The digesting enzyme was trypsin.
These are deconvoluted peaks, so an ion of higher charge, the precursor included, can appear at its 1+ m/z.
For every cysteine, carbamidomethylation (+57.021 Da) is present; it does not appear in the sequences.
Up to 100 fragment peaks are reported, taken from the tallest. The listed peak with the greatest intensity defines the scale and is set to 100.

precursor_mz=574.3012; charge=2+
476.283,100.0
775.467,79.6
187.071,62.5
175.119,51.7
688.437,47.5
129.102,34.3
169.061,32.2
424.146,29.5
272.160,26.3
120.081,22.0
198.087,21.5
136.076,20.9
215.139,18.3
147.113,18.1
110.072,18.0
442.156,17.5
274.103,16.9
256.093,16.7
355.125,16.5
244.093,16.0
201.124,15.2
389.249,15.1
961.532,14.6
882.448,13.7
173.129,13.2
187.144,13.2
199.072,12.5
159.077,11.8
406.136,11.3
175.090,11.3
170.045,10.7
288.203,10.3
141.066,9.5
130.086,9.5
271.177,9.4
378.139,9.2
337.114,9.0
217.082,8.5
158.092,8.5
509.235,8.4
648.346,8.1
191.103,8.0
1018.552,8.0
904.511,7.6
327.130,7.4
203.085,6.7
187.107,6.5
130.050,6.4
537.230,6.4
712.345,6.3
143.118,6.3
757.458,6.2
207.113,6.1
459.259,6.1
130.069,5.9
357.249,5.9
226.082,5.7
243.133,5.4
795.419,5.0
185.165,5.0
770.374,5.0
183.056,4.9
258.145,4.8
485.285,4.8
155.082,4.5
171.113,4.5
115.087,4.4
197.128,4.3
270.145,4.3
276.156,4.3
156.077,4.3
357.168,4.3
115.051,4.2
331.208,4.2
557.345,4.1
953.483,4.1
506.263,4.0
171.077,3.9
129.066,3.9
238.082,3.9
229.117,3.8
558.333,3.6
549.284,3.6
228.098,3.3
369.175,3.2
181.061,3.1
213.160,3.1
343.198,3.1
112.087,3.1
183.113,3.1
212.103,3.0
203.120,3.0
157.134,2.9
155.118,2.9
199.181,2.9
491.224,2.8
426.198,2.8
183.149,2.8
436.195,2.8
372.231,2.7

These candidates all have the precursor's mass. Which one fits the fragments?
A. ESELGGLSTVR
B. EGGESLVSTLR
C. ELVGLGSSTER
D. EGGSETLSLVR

Chosen: B (EGGESLVSTLR).

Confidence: almost certain, 99%
Labelled peaks:
112.087,immonium R-NH3
115.051,int GG
158.092,y_1-NH3
159.077,a_2
169.061,b_2-H2O
173.129,int SL-CO
175.119,y_1
183.113,int SL-H2O
185.165,int LV-CO
187.071,b_2
187.107,int VS
187.144,int TL-CO
197.128,int TL-H2O
199.072,int ES-H2O
201.124,int SL
213.160,int LV
215.139,int TL
217.082,int ES
226.082,b_3-H2O
244.093,b_3
256.093,int GES-H2O
271.177,y_2-NH3
274.103,int GES
288.203,y_2
355.125,b_4-H2O
389.249,y_3
442.156,b_5-H2O
459.259,y_4-NH3
476.283,y_4
557.345,y_5-H2O
688.437,y_6
757.458,y_7-H2O
775.467,y_7
904.511,y_8
961.532,y_9
1018.552,y_10